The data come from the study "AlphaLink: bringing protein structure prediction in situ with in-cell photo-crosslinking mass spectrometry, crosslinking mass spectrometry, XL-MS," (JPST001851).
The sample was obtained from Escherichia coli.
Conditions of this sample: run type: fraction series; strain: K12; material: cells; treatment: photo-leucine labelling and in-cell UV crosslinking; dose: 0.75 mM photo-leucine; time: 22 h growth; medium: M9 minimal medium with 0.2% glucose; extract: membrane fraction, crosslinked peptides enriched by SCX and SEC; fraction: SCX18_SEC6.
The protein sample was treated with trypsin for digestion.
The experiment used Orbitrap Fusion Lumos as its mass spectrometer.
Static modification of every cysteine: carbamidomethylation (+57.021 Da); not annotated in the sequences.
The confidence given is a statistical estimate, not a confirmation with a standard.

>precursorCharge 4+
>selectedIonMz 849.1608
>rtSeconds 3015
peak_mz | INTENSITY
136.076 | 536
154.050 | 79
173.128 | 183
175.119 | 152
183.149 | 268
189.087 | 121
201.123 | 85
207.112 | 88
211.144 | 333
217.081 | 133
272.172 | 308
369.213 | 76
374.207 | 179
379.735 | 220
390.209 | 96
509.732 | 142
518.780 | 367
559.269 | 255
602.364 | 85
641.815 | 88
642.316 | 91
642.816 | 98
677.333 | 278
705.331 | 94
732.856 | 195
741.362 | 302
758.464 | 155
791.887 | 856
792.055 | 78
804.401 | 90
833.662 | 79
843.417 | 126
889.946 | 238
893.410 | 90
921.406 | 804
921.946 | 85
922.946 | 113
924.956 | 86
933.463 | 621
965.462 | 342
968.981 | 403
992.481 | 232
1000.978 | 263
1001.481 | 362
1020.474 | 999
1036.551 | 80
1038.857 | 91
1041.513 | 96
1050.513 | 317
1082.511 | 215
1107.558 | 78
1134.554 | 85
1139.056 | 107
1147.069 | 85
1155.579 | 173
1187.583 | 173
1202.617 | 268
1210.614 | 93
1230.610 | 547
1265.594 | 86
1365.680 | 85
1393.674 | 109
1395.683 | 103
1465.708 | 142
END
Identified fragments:
mz,ion
175.119,y1
390.209,y4
602.364,y6
758.464,y7
379.735,y7++
1036.551,y9
518.780,y9++
641.815,y11++
677.333,y12++
741.362,y13++
791.887,y14++
921.946,y16++
965.462,y17++
1000.978,y18++
1082.511,y19++
1139.056,y20++
1187.583,y21++
792.055,y21+++
217.081,b2
921.406,b8
1020.474,b9
559.269,b10++
1230.610,b11
1393.674,b12
732.856,b13++
1134.554,y10-NH3
1265.594,y11-NH3
889.946,y16-CH4SO++
933.463,y17-CH4SO++
968.981,y18-CH4SO++
1050.513,y19-CH4SO++
1155.579,y21-CH4SO++
189.087,a2
893.410,a8
992.481,a9
1202.617,a11
1365.680,a12
183.149,internal PL-CO
211.144,internal PL
374.207,internal PLY
136.076,imm. Y
642.316,y11++ isotope
642.816,y11++ 2nd isotope
1001.481,y18++ isotope
Possible identities:
1. SENAYRAEVPLYASM[Oxidation]LTQAMDYDRIVAGSR (99%)
Mods: oxidation on M15 | Chemical formula: C145H229N41O49S2 | Precursor mass error: +0.3 ppm | Bonds covered: 17 of 29 | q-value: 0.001 | Protein: Antigen 43 (flu, P39180) | Residues: 702-731 | Species: Escherichia coli